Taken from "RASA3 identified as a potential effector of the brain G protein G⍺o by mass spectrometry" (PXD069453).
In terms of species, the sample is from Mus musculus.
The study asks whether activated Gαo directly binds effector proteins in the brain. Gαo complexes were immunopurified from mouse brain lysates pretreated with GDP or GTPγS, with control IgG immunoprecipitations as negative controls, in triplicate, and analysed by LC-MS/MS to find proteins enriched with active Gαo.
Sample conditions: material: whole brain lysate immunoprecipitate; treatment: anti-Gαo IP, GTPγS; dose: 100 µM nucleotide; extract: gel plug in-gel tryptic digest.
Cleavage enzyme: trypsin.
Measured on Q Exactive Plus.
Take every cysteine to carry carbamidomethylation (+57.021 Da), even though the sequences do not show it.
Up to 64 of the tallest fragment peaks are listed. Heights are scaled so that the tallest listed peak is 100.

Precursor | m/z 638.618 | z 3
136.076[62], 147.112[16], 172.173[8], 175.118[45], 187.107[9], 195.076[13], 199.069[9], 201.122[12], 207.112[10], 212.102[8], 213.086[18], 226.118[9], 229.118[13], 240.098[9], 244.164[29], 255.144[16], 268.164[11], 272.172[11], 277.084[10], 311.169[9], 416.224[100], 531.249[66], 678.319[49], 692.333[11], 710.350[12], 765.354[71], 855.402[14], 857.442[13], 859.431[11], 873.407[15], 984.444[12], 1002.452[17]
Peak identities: 175.12 [y1+] | 272.17 [y2+] | 416.22 [y4+] | 531.25 [y5+] | 678.32 [y6+] | 765.35 [y7+] | 226.12 [b4++] | 710.35 [b7+] | 873.41 [b8+] | 1002.45 [b9+] | 255.14 [y2-NH3+] | 692.33 [b7-H2O+] | 855.40 [b8-H2O+] | 984.44 [b9-H2O+] | 277.08 [internal EM[Oxidation]] | 136.08 [Y immonium]
Hits: {"EALHTTGYEM[Oxidation]SFN[Deamidated]GSPR": "99%"}
Mods: oxidation on M10 and deamidation on N13; Chemical formula: C81H120N22O30S; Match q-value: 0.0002; Protein match: Actin-binding LIM protein 3 (Ablim3, Q69ZX8); Residues: 552-568; Species: Mus musculus; Residues whose order the peaks leave open: E1-H4, T5-G7, G14-S15